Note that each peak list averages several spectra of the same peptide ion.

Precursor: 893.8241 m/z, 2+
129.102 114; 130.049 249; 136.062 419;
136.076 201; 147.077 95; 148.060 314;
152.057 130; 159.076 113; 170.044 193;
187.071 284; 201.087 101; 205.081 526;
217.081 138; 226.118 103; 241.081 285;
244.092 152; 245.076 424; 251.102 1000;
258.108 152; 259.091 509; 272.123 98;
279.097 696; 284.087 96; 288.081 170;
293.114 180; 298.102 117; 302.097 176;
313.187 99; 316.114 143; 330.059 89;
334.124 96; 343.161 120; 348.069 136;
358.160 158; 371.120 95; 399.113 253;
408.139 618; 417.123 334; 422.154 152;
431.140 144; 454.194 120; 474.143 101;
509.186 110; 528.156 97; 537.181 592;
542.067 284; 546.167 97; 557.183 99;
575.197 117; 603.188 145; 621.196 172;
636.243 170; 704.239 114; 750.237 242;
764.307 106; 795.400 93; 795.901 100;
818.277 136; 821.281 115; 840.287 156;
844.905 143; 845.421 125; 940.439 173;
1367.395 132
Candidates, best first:
  DYEEVGADSAEGDDEGE [0.99]
Molecular formula: C70H99N17O38
Matched intensity: 70%
Bonds covered: 11 of 16
Source protein: Tubulin alpha-1C chain (Tuba1c, P68373)
Location: 431-447
Labelled peaks:
y_1: 148.060
y_2: 205.081
y_3: 334.124
y_6: 621.196
y_7: 750.237
y_8: 821.281
b_2: 279.097
b_3: 408.139
b_4: 537.181
b_5: 636.243
b_7: 764.307
y_1-H2O: 130.049
y_2-H2O: 187.071
y_3-H2O: 316.114
y_4-H2O: 431.140
y_5-H2O: 546.167
y_6-H2O: 603.188
a_2: 251.102
a_4: 509.186
internal SA: 159.076
internal AE: 201.087
internal DE-CO: 217.081
internal EE-H2O: 241.081
internal GAD: 244.092
internal DE: 245.076
internal AEG: 258.108
internal EE: 259.091
internal EGD-H2O: 284.087
internal GDD: 288.081
internal YE: 293.114
internal EGD: 302.097
internal VGAD: 343.161
internal EEV: 358.160
internal EGDD: 417.123
internal YEE: 422.154
Imm-Y: 136.076

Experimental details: Derived from Mus musculus. Fragmentation: HCD.